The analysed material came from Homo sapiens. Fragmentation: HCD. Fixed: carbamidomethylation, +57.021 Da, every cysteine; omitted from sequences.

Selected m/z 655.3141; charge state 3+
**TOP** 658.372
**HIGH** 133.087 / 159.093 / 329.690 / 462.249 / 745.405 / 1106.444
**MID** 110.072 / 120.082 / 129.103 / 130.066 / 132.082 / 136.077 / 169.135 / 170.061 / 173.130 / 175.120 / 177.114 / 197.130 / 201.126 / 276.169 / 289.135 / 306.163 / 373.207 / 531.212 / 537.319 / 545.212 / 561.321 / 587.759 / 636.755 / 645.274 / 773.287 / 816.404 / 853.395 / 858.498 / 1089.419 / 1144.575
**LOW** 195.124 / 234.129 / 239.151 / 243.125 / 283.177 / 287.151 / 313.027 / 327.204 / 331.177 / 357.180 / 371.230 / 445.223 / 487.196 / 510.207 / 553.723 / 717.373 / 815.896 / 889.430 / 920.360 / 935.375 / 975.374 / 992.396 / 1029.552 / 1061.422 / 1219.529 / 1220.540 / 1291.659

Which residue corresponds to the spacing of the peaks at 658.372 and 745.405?
The residue mass of serine (S) is 87.032, which matches the gap of 87.033.

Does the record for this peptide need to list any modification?
The answer is no.

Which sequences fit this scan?
WFDSHFDGNISPVWTR [99%]

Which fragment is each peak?
y5 = 658.372 | y6 = 745.405 | b9 = 1106.444 | Imm-W = 159.093 | y5^2 = 329.690 | y3 = 462.249 | y4 = 561.321 | Imm-F = 120.082 | b9-17 = 1089.419 | b9-17^2 = 545.212 | y1 = 175.120 | a2 = 306.163 | y7 = 858.498 | int PV-28 = 169.135 | y14^2 iso1 = 816.404 | int IS-28 = 173.130 | Imm-H = 110.072 | y2 = 276.169 | y6^2 = 373.207 | int PV = 197.130 | y10 = 1144.575 | int IS = 201.126 | b11-17^2 = 645.274 | y3-17 = 445.223 | y15^2 = 889.430 | y9 = 1029.552 | b9^2 = 553.723 | b10 iso1 = 1220.540 | b10 = 1219.529 | int FDSH = 487.196 | y14^2 = 815.896 | y11 = 1291.659 | b8 = 992.396 | b7 = 935.375

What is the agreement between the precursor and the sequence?
Error in ppm: +9.8 (calculated m/z 655.3077).

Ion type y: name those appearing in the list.
y1, y2, y3, y4, y5, y6, y7, y9, y10, y11, y14 and y15.

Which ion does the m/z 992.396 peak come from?
m/z 992.396 is labelled b8, which refers to the first 8 residues (WFDSHFDG), charge 1+.

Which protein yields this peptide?
CMP-N-acetylneuraminate-beta-galactosamide-alpha-2,3-sialyltransferase 2 (ST3GAL2, Q16842), residues 84 to 99.